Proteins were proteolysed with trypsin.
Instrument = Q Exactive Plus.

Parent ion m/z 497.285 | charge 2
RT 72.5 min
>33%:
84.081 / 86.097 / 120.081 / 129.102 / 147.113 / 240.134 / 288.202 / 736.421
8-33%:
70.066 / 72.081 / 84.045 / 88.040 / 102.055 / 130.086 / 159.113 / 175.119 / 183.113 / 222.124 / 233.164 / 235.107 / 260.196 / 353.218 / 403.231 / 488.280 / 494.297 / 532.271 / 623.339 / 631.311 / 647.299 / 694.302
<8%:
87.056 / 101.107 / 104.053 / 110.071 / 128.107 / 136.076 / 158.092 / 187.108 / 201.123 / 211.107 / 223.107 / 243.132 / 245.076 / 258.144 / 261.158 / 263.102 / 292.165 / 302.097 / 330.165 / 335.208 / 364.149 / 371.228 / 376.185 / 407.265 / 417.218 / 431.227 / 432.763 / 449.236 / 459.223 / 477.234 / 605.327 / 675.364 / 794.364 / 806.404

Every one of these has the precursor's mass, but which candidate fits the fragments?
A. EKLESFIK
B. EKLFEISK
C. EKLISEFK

Answer: A
How many b and y ions does each candidate match? 9 for A, 6 for B and 6 for C.

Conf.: confident
Assigned peaks: 84.045 is E-H2O immonium | 84.081 is K-NH3 immonium | 86.097 is L/I immonium | 101.107 is K immonium | 102.055 is a1 | 120.081 is F immonium | 129.102 is y1-H2O | 130.086 is y1-NH3 | 147.113 is y1 | 233.164 is int FI-CO | 235.107 is int SF | 240.134 is b2-H2O | 243.132 is int LE | 258.144 is b2 | 260.196 is y2 | 261.158 is int FI | 330.165 is int LES | 353.218 is b3-H2O | 364.149 is int ESF | 371.228 is b3 | 407.265 is y3 | 432.763 is y7++ | 477.234 is int LESF | 488.280 is p-H2O++ | 494.297 is y4 | 605.327 is y5-H2O | 623.339 is y5 | 736.421 is y6